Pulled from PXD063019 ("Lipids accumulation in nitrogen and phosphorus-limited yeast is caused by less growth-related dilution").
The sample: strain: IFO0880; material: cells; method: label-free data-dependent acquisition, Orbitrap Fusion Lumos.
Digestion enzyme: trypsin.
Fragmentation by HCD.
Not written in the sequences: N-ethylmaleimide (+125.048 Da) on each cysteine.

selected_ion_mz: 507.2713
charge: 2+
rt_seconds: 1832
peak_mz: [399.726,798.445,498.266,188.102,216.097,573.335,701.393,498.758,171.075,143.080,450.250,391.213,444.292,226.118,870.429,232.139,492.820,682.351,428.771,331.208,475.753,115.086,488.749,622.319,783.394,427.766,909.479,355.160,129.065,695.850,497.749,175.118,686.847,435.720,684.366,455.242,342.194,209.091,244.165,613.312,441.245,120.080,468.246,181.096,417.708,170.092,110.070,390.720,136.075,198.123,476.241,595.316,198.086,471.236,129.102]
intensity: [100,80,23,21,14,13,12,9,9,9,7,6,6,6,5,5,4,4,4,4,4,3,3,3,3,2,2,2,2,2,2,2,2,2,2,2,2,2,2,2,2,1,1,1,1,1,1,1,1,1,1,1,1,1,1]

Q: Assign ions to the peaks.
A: y7(2+) 399.726; y7 798.445; precursor-H2O(2+) 498.266; a2 188.102; b2 216.097; y5 573.335; y6 701.393; precursor-NH3(2+) 498.758; y8(2+) 450.250; y7-NH3(2+) 391.213; y4 444.292; internal-PQ 226.118; y2 232.139; y3 331.208; internal-PQE 355.160; y1 175.118; y6-NH3 684.366; y6-H2O(2+) 342.194; y8-H2O(2+) 441.245; internal-PQEL 468.246; y7-H2O(2+) 390.720; internal-PQ-CO 198.123; b2-H2O 198.086

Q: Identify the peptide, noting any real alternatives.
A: NTPQELVGR
ID confidence: 99%